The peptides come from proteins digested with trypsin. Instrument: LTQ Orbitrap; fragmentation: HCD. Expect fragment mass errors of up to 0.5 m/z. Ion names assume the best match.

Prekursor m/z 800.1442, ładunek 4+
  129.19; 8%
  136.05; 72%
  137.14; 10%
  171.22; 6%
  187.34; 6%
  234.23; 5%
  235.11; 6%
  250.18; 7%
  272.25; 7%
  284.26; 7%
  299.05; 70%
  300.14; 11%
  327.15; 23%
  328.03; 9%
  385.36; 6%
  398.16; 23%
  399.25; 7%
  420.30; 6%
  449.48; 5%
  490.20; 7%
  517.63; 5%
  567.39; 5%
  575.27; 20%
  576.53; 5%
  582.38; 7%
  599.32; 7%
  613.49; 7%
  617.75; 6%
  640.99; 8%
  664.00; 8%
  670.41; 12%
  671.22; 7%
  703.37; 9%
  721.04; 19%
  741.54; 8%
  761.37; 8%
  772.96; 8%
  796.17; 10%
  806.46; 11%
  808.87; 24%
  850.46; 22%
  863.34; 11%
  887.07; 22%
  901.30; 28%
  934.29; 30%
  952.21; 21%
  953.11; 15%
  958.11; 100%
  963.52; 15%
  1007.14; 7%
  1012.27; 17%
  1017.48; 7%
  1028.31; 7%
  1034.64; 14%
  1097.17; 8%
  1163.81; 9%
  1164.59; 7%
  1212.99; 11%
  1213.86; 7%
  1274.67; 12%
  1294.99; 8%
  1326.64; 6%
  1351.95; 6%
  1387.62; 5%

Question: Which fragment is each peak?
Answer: y2 = 234.23; y5 = 575.27; y6 = 703.37; y7 = 850.46; y8 = 963.52; y9 = 1034.64; y10++ = 582.38; y11 = 1326.64; y11++ = 664.00; y15++ = 887.07; y21++ = 1212.99; y21+++ = 808.87; y22+++ = 863.34; y23+++ = 901.30; y25+++ = 958.11; b2 = 327.15; b3 = 398.16; a2 = 299.05; y10 or y20++ = 1163.81; imm(Y) = 136.05; b3 M+1 = 399.25

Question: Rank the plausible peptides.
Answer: {"YYAVNYPLRDGIDDESYEAIFKPIMSK": "99%"}

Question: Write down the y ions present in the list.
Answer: y2, y5, y6, y7, y8, y9, y10, y11, y15, y21, y22, y23 and y25.

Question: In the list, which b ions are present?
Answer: b2 and b3.